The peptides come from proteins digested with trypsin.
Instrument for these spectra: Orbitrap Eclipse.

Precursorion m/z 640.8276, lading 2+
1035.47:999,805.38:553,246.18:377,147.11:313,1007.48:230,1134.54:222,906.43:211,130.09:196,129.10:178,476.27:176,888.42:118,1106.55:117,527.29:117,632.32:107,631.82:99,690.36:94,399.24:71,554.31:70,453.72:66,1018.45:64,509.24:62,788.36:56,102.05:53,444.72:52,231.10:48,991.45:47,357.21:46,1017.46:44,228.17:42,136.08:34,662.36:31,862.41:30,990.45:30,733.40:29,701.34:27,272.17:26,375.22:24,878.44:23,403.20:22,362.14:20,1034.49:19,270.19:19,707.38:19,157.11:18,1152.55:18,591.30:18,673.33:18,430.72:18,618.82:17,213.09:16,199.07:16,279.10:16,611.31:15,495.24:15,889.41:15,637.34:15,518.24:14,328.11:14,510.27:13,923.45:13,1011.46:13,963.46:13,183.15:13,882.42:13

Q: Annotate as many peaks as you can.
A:
m/z 102.05: imm E
m/z 129.10: y1-H2O
m/z 130.09: y1-NH3
m/z 136.08: imm Y
m/z 147.11: y1
m/z 213.09: internal TE-H2O
m/z 228.17: y2-H2O
m/z 231.10: internal TE
m/z 246.18: y2
m/z 270.19: b2
m/z 279.10: internal YN(deam)
m/z 357.21: y3-H2O
m/z 375.22: y3
m/z 399.24: b3
m/z 403.20: b6++
m/z 444.72: b7-H2O++
m/z 453.72: b7++
m/z 476.27: y4
m/z 509.24: b8-H2O++
m/z 510.27: b4-NH3
m/z 518.24: b8++
m/z 527.29: b4
m/z 591.30: y5
m/z 631.82: prec-H2O++
m/z 632.32: prec-NH3++
m/z 662.36: a5
m/z 673.33: b5-NH3
m/z 690.36: b5
m/z 788.36: b6-NH3
m/z 805.38: b6
m/z 878.44: a7
m/z 882.42: y7
m/z 888.42: b7-H2O
m/z 889.41: b7-NH3
m/z 906.43: b7
m/z 1007.48: a8
m/z 1011.46: y8
m/z 1017.46: b8-H2O
m/z 1018.45: b8-NH3
m/z 1035.47: b8
m/z 1106.55: y9-H2O
m/z 1134.54: b9

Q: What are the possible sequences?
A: RIEQYN(deam)TEVK
Posterior probability: 0.99

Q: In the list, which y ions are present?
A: y1, y2, y3, y4, y5, y7 and y8.

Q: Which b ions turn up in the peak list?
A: b2, b3, b4, b5, b6, b7, b8 and b9.